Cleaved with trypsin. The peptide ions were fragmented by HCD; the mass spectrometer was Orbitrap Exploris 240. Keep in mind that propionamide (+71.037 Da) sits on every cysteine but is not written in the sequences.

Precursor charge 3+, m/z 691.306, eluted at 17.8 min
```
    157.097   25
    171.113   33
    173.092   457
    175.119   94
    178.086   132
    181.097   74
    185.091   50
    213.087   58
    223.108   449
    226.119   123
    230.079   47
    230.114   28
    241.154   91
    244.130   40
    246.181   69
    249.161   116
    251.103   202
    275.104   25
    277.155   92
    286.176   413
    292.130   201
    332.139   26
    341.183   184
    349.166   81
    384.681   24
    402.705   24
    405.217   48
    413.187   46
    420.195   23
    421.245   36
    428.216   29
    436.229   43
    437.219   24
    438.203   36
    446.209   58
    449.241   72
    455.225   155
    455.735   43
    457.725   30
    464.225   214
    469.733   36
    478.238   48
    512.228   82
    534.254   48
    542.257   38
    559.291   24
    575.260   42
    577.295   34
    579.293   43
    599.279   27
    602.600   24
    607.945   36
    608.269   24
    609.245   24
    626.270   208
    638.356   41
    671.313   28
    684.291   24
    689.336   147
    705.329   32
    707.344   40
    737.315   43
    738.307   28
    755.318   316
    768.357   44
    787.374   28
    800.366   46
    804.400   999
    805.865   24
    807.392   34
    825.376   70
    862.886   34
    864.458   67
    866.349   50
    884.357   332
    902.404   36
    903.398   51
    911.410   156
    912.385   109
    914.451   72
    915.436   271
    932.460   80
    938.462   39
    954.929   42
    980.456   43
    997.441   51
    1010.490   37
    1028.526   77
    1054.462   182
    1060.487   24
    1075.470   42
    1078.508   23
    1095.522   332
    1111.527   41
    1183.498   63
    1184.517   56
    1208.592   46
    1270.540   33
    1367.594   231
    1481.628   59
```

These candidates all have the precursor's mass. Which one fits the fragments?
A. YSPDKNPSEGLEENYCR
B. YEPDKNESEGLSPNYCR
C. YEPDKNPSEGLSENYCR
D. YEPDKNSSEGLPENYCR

Select A (YSPDKNPSEGLEENYCR). Matches among the b and y ions: 19 for A, 6 for B, 6 for C and 6 for D.

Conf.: 0.99
Fragment ions:
175.119  y1
223.108  a2
251.103  b2
332.139  y2-NH3
341.183  internal PDK
349.166  y2
428.216  internal SPDK
455.225  internal PDKN
512.228  y3
607.945  y15^3
609.245  y4-NH3
626.270  y4
684.291  y11^2
705.329  b6
737.315  y5-H2O
755.318  y5
862.886  y14^2
866.349  y6-H2O
884.357  y6
902.404  y15-H2O^2
911.410  y15^2
954.929  y16^2
997.441  y7
1054.462  y8
1075.470  b10
1183.498  y9
1270.540  y10
1367.594  y11
1481.628  y12